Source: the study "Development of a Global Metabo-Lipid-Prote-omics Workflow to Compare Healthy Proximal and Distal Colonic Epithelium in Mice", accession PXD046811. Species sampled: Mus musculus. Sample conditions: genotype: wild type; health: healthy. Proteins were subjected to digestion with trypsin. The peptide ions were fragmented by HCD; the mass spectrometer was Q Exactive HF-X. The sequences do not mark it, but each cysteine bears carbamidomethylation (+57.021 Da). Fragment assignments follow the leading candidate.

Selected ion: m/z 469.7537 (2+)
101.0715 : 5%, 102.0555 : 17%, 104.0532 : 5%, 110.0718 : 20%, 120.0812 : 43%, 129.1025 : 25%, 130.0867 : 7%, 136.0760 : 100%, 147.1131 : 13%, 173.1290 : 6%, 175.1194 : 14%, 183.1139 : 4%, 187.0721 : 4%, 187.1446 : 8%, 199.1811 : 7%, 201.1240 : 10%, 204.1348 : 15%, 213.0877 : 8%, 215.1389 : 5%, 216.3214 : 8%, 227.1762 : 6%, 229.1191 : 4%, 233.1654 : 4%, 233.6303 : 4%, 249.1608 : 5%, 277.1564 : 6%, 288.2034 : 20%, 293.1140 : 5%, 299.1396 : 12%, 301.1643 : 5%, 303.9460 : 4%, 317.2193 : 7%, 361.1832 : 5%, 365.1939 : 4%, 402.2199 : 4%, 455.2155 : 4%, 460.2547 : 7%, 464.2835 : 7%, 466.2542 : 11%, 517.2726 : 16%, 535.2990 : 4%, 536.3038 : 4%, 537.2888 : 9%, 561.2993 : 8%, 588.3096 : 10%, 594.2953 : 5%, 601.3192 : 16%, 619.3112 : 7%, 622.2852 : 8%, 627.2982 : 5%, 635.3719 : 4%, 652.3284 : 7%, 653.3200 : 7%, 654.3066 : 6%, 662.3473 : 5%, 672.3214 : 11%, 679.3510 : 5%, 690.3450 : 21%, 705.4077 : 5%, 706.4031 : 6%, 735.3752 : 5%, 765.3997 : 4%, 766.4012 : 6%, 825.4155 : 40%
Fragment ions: 102.0555 E immonium, 120.0812 F immonium, 129.1025 y1-H2O, 130.0867 y1-NH3, 136.0760 Y immonium, 147.1131 y1, 204.1348 y2, 249.1608 a2, 277.1564 b2, 317.2193 y3, 464.2835 y4, 594.2953 a5, 622.2852 b5, 662.3473 y6, 735.3752 b6, 825.4155 y7
Proposed sequence: LYS(-18.01)EFLGK (0.45); or LYSE(-18.01)FLGK (0.40)
The doubt is over which residue is modified.
Measured neutral mass: 937.493 Da